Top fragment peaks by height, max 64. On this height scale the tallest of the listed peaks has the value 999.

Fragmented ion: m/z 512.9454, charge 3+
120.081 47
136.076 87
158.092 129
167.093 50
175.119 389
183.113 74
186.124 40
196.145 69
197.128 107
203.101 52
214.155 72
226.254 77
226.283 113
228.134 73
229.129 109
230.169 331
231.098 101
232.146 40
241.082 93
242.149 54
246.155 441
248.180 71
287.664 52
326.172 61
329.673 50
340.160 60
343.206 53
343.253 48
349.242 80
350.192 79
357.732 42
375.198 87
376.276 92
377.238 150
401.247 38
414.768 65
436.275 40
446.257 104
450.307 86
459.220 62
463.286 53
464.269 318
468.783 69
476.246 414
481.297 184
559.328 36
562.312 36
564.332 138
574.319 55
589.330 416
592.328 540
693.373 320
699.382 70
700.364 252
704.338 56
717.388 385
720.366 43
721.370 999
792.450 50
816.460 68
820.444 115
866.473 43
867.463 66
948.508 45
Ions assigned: y1 +R (175.119); y2 +A (246.155); y3 +E (375.198); y4 +T (476.246); y5 +I (589.330); y6 +Q (717.388); y7 +V (816.460); b1 +[TMT6plex]-F (377.238); b2 +S (464.269); b3 +Q (592.328); b4 +E (721.370); b5 +V (820.444); y1-NH3 (158.092); y2-NH3 (229.129); y4-NH3 (459.220); y6-H2O (699.382); y6-NH3 (700.364); y6-H2O²⁺ (350.192); b2-H2O (446.257); b3-H2O (574.319); b4-NH3 (704.338); a1 (349.242); a2 (436.275); a3 (564.332); a4 (693.373); a5 (792.450); int. TE-CO (203.101); int. QI-CO (214.155); int. VQ (228.134); int. TE (231.098); int. QI (242.149); F immonium (120.081); whole tag (230.169)
Top candidate: [TMT6plex]-FSQEVQITEAR
Match confidence: 0.99
Mods: a TMT 6/10/11-plex tag on the N-terminus
Calculated mass: 1535.8147 Da
Error: -0.2 ppm
Share of listed intensity explained: 76%
Backbone bonds with an ion: 10 of 10
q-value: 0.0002
Protein match: Ribonucleoside-diphosphate reductase subunit M2 (RRM2, P31350)
Location: 149-159
Observed mass: 1535.814 Da
Residues the ladder does not order: none

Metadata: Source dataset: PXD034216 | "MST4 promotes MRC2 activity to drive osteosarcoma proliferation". The material is from Homo sapiens. Cell pellets lysed in SDT buffer, FASP trypsin digestion, TMT 6-plex labelling, high-pH reverse-phase fractionation, nanoLC C18 separation, Orbitrap data-dependent top10 HCD acquisition in positive mode. Experimental condition: strain: SaOS-2; material: osteosarcoma cells; tmt mix: MST4 overexpression and empty vector control, three replicates each. The protein sample was treated with trypsin for digestion. For these measurements the instrument was Orbitrap Fusion and fragmentation was done by HCD.